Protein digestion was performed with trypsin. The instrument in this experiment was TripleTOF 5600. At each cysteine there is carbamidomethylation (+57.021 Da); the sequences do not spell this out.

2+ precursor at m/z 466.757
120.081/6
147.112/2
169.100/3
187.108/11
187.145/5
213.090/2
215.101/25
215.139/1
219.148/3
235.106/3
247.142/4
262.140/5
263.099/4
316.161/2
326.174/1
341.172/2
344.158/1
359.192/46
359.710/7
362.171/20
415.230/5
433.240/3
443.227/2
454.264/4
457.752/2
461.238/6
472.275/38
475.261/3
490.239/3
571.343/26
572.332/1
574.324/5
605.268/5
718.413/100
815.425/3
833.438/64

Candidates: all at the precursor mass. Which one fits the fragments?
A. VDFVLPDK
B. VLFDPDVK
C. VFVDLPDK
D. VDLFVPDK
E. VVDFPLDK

Select A (VDFVLPDK). Number of matched b and y ions: 12 for A, 3 for B, 8 for C, 9 for D and 5 for E.

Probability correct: 0.99
Ion assignments:
- 147.112: y1 +K
- 262.140: y2 +D
- 359.192: y3 +P
- 472.275: y4 +L
- 571.343: y5 +V
- 718.413: y6 +F
- 359.710: y6++
- 833.438: y7 +D
- 215.101: b2 +VD
- 362.171: b3 +F
- 461.238: b4 +V
- 574.324: b5 +L
- 454.264: y4-H2O
- 815.425: y7-H2O
- 344.158: b3-H2O
- 443.227: b4-H2O
- 187.108: a2
- 457.752: prec-H2O++
- 219.148: FV-CO internal
- 247.142: FV internal
- 120.081: Imm-F